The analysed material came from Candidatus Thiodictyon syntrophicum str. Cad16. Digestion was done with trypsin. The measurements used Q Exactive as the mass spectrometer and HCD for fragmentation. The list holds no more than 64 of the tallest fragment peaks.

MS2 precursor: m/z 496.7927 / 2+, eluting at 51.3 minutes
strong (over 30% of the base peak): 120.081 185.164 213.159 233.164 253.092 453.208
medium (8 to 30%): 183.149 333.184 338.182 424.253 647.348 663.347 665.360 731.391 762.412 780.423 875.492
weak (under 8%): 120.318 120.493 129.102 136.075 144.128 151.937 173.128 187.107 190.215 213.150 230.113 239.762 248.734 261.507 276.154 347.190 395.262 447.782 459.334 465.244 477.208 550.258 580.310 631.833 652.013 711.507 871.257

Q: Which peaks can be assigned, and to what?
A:
185.164  a2
213.159  b2
333.184  b6++
338.182  TVH internal
395.262  b4-H2O
453.208  TVHD internal
580.310  y5
647.348  b6-H2O
665.360  b6
762.412  b7
780.423  y7
875.492  b8

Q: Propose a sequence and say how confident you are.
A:
1. LVTVHDPIV (prob. 98%)

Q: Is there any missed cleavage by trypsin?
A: Zero.

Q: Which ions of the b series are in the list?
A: b2, b6, b7 and b8.